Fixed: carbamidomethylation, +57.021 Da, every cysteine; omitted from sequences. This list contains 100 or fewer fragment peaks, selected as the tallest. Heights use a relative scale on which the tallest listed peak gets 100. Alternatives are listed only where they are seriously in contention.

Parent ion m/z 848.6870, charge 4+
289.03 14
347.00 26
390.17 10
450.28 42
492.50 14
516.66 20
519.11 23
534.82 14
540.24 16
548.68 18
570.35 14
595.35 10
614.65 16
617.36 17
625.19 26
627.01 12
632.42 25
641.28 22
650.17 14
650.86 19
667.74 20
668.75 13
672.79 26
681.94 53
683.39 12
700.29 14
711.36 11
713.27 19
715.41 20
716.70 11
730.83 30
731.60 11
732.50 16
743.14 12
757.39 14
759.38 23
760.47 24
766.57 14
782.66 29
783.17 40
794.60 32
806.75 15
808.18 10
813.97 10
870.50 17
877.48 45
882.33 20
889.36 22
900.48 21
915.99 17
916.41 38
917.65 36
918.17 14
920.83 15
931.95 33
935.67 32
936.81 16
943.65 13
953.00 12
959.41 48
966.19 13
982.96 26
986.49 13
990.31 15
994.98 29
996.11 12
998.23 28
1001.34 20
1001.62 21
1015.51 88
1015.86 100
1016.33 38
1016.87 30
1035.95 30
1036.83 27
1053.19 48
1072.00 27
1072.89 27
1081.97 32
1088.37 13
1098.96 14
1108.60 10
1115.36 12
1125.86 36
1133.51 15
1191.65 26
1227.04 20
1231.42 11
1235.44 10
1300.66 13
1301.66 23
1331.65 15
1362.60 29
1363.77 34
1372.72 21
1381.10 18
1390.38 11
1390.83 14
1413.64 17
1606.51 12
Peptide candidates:
  VFQVAKEN(deam)NFALPAVNCVGTDSINAVLETAAK (prob. 40%)
  VFQ(deam)VAKENNFALPAVNCVGTDSINAVLETAAK (prob. 20%)
  VFQVAKENN(deam)FALPAVNCVGTDSINAVLETAAK (prob. 15%)
  VFQVAKENNFALPAVNCVGTDSIN(deam)AVLETAAK (prob. 5%)
The fragments leave the site open.
Neutral mass: 3390.719 Da
Annotated peaks (first sequence):
- y3, 289.03
- y4, 390.17
- y5, 519.11
- y6, 632.42
- b12^2, 681.94
- b13^2, 730.83
- y9, 916.41
- y18^2, 931.95
- y20^2, 1015.86
- y21^2 or b20-H2O^2, 1072.00
- y12 or b11-H2O, 1231.42
- b12, 1362.60

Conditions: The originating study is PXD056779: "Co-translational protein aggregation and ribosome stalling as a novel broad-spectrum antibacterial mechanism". Species of origin: Escherichia coli. Recorded for this sample: material: cells. Protein cleavage by trypsin. The experiment used LTQ Orbitrap Elite as its mass spectrometer. Low-resolution MS/MS; allow 0.5 m/z on fragment masses.